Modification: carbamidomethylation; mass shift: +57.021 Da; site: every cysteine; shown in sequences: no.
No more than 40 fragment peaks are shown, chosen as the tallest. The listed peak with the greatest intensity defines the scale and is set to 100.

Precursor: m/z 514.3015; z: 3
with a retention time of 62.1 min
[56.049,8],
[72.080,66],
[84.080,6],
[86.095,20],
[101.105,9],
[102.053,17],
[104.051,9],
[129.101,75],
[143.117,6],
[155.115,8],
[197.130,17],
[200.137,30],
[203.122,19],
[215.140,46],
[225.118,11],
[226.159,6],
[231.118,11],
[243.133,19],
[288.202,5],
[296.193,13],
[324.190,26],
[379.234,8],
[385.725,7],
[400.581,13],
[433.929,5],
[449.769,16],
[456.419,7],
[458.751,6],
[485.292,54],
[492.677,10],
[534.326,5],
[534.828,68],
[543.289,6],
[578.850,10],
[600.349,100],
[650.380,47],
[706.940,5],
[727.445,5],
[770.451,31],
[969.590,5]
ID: ELVMVAKPDVK(carb)LR
Posterior probability: 0.65
Lower-ranked matches: ELVMVAK(carb)PDVKLR, probability 0.10
Precursor neutral mass: 1539.883 Da
Explained peaks (first sequence):
[56.049,8] ?,
[72.080,66] imm(V),
[84.080,6] imm(K-NH3),
[86.095,20] imm(L/I),
[101.105,9] ?,
[102.053,17] a1,
[104.051,9] imm(M),
[129.101,75] ?,
[143.117,6] ?,
[155.115,8] ?,
[197.130,17] ?,
[200.137,30] internal-AK,
[203.122,19] ?,
[215.140,46] a2,
[225.118,11] ?,
[226.159,6] ?,
[231.118,11] ?,
[243.133,19] b2,
[288.202,5] y2,
[296.193,13] ?,
[324.190,26] b3-H2O,
[379.234,8] ?,
[385.725,7] y6++,
[400.581,13] ?,
[433.929,5] ?,
[449.769,16] y7++,
[456.419,7] ?,
[458.751,6] ?,
[485.292,54] y8++,
[492.677,10] ?,
[534.326,5] ?,
[534.828,68] y9++,
[543.289,6] ?,
[578.850,10] ?,
[600.349,100] y10++,
[650.380,47] ?,
[706.940,5] ?,
[727.445,5] ?,
[770.451,31] y6,
[969.590,5] y8

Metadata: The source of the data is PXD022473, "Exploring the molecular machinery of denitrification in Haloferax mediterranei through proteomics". The sample was sourced from Haloferax mediterranei ATCC 33500. The study characterises the membrane proteome of the haloarchaeon Haloferax mediterranei grown anaerobically with nitrate (denitrifying conditions). Membranes were solubilised with Triton X-100 into micelles, which were enriched for denitrification enzymes by two anion-exchange chromatography steps, and the crude extract and eluates were analysed by LC-MS/MS. The sample: strain: R-4 (ATCC 33500); material: membrane fraction (detergent micelles); genotype: wild type; treatment: anaerobic with 50 mM nitrate (denitrifying); time: 6 days anaerobic incubation; medium: 20% salt water with 0.5% yeast extract; extract: Triton X-100 solubilised membrane proteins; method: reversed-phase peptide LC, positive ESI QTOF, Auto MS/MS. Proteins were cut into peptides with trypsin. For these spectra the fragmentation method was CID.